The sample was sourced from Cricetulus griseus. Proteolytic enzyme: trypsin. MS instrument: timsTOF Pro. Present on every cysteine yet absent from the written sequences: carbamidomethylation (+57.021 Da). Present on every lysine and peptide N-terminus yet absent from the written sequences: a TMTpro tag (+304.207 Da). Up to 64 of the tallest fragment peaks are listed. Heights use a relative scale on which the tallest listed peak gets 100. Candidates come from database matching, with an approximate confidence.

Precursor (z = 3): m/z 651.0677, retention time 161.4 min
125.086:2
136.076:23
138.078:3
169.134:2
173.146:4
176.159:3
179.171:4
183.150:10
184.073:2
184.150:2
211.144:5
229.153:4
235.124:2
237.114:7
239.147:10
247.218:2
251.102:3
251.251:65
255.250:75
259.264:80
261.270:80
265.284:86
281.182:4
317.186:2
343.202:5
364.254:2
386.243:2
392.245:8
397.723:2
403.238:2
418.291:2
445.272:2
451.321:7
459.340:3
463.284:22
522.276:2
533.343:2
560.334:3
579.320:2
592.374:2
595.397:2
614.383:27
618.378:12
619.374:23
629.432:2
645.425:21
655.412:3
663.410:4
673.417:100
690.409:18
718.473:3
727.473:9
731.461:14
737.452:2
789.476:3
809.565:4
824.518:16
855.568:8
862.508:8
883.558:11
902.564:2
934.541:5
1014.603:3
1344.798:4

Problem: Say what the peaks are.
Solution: 136.08 [imm Y] | 364.25 [a1] | 392.25 [b1] | 445.27 [b2-H2O] | 451.32 [y1] | 463.28 [b2] | 560.33 [b3] | 614.38 [y2] | 645.43 [a4] | 655.41 [b4-H2O] | 673.42 [b4] | 727.47 [y3] | 824.52 [y4] | 855.57 [a6] | 883.56 [b6] | 1014.60 [b7]

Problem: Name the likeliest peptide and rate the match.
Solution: SAPLPIMLPIYK
Confidence: 99%
Next best: none

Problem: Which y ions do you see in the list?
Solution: y1, y2, y3 and y4.

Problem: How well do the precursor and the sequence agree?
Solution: -3.1 ppm, based on a calculated m/z of 651.0697.

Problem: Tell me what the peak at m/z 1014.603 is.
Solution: The ion at m/z 1014.603 is b7, corresponding to the first 7 residues (SAPLPIM), charge 1+.